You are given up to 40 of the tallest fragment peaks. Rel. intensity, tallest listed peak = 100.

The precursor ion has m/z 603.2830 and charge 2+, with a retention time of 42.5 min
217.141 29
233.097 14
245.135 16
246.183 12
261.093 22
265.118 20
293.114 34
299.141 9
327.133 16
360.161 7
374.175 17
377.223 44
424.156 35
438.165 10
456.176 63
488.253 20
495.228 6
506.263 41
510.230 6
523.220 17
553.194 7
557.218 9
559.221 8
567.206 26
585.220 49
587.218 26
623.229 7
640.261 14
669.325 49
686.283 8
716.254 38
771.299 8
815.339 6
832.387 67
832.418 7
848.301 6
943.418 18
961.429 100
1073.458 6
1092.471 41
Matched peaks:
| m/z | ion |
|---|---|
| 246.18 | y(2) |
| 377.22 | y(3) |
| 506.26 | y(4) |
| 669.33 | y(5) |
| 832.39 | y(6) |
| 961.43 | y(7) |
| 1092.47 | y(8) |
| 245.14 | b(2) |
| 374.18 | b(3) |
| 488.25 | y(4)-H2O |
| 943.42 | y(7)-H2O |
| 217.14 | a(2) |
| 265.12 | int(EY-CO) |
| 293.11 | int(EY) |
| 299.14 | int(YY-CO) |
| 327.13 | int(YY) |
| 424.16 | int(MEY) |
| 438.17 | int(EYY-H2O) |
| 456.18 | int(EYY) |
| 523.22 | int(YEMV) |
| 585.22 | int(EYYE) |
| 587.22 | int(MEYY) |
Interpretation: LMEYYEMVK
Confidence in the match: very strong
Modifications: none
Calculated mass: 1204.5508 Da
Mass error: +0.5 ppm
Share of listed intensity explained: 78%
Neutral mass: 1204.551 Da
Order not shown by the fragments: V8-K9

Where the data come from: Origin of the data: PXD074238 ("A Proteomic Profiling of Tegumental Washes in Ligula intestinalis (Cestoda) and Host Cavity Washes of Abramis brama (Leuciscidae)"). The study characterises the host–parasite interface between Ligula intestinalis plerocercoids and their fish host, the common bream. Proteomes of tegumental washes from the parasite surface and of body cavity washes from infected and uninfected bream were compared, with each sample run in duplicate. The peptides come from proteins digested with trypsin. What were the spectra measured on? timsTOF Pro.